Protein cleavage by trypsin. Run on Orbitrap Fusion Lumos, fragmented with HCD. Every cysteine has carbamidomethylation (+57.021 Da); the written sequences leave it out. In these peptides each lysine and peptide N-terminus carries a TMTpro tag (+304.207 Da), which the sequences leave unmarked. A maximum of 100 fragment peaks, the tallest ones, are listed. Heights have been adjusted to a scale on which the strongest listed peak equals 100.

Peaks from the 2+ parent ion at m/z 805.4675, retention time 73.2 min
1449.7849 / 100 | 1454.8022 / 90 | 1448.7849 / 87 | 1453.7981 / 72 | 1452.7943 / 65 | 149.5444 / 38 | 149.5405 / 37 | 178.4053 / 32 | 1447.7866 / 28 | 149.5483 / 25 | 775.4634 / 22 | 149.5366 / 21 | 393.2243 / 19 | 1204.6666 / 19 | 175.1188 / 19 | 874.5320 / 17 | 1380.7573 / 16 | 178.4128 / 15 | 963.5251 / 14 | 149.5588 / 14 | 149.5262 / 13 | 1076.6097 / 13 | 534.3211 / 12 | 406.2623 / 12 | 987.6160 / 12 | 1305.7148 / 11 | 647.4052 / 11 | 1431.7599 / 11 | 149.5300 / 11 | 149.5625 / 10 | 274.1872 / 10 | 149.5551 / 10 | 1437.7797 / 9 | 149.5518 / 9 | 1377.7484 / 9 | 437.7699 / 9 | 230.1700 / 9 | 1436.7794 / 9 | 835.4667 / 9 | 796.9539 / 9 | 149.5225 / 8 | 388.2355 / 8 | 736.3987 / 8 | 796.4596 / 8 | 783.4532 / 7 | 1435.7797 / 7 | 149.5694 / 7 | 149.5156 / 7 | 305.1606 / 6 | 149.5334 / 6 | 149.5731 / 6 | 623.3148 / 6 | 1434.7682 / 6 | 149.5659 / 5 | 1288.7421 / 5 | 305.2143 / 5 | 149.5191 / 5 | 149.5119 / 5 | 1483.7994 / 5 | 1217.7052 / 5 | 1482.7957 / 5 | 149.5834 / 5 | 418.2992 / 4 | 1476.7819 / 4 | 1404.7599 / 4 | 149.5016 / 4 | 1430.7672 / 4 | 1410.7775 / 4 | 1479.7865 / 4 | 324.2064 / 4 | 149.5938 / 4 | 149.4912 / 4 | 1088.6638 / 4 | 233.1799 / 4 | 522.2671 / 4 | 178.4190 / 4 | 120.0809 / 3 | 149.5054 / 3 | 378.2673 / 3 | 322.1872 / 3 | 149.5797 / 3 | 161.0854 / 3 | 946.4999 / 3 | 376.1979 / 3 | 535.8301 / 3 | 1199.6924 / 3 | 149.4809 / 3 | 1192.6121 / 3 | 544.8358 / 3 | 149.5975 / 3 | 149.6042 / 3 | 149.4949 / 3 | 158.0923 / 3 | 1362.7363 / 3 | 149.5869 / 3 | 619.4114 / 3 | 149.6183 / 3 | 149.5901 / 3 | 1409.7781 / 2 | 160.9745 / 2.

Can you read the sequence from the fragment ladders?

From precursor m/z 805.4675 and charge 2+, the neutral mass comes to 1608.920 Da.

y ions read from the C-terminal end; the starting point is water plus a proton (19.018):
y1 175.1188: +156.1010 = R
y2 322.1872: +147.0684 = F
y3 393.2243: +71.0371 = A
y4 522.2671: +129.0428 = E
y5 623.3148: +101.0477 = T
y6 736.3987: +113.0839 = L/I
y7 835.4667: +99.0680 = V
y8 963.5251: +128.0584 = Q
y9 1076.6097: +113.0846 = L/I
y10 1204.6666: +128.0569 = Q
Final y -> MH+: 405.26 = T with the terminal +304.21

Reading the b ions from the N-terminus, with a proton (1.007) as the start:
b1 406.2623: +405.2550 = T with the terminal +304.21
b2 534.3211: +128.0588 = Q
b3 647.4052: +113.0841 = L/I
b4 775.4634: +128.0582 = Q
b5 874.5320: +99.0686 = V
b6 987.6160: +113.0840 = L/I
b7 1088.6638: +101.0478 = T
b8 1217.7052: +129.0414 = E
b9 1288.7421: +71.0369 = A
Spacing between the final b ion and MH+ minus water: 303.18 = a mass that would fit F + R

With a calculated mass of 1608.916 Da, TQLQVLTEAFR is the matched peptide. Caveat: nothing in these steps tells L from I.

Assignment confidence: secure, 99%
Identified fragments: [(175.12, "y1+ +R"), (322.19, "y2+ +F"), (393.22, "y3+ +A"), (522.27, "y4+ +E"), (623.31, "y5+ +T"), (736.40, "y6+ +L"), (835.47, "y7+ +V"), (963.53, "y8+ +Q"), (1076.61, "y9+ +L"), (1204.67, "y10+ +Q"), (406.26, "b1+ +T"), (534.32, "b2+ +Q"), (647.41, "b3+ +L"), (775.46, "b4+ +Q"), (874.53, "b5+ +V"), (987.62, "b6+ +L"), (1088.66, "b7+ +T"), (1217.71, "b8+ +E"), (1288.74, "b9+ +A"), (158.09, "y1-NH3+"), (305.16, "y2-NH3+"), (376.20, "y3-NH3+"), (946.50, "y8-NH3+"), (1199.69, "b8-H2O+"), (378.27, "a1+"), (619.41, "a3+"), (796.46, "precursor-H2O++"), (796.95, "precursor-NH3++"), (120.08, "imm F"), (305.21, "cleaved tag")]